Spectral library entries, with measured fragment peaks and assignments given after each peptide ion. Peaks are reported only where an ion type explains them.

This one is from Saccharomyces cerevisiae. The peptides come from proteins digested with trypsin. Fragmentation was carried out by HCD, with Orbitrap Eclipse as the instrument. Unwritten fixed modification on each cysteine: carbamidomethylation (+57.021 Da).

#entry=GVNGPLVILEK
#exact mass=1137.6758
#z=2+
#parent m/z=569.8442
m/z & RA & label \\
157.096 & 0.346 & b2 \\
328.161 & 0.191 & b4 \\
389.238 & 0.360 & y3 \\
406.268 & 0.511 & y7++ \\
502.321 & 0.595 & y4 \\
601.389 & 0.447 & y5 \\
714.471 & 0.205 & y6 \\
811.524 & 0.938 & y7 \\
868.546 & 0.791 & y8 \\
965.566 & 0.415 & y9-NH3 \\
982.585 & 1.000 & y9 \\
Match probability: 99%

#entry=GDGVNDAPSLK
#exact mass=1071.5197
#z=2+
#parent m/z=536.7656
m/z & RA & label \\
157.097 & 0.028 & internal-GV \\
173.055 & 0.065 & b2 \\
230.076 & 0.196 & b3 \\
260.196 & 0.030 & y2 \\
301.115 & 0.032 & internal-NDA \\
301.149 & 0.135 & a4 \\
329.147 & 0.068 & b4 \\
372.699 & 0.036 & y7++ \\
398.163 & 0.047 & internal-NDAP \\
426.267 & 0.030 & y4-H2O \\
444.280 & 0.362 & y4 \\
515.317 & 0.253 & y5 \\
630.347 & 0.209 & y6 \\
727.359 & 0.088 & y7-NH3 \\
744.387 & 1.000 & y7 \\
900.476 & 0.071 & y9 \\
Match probability: 99%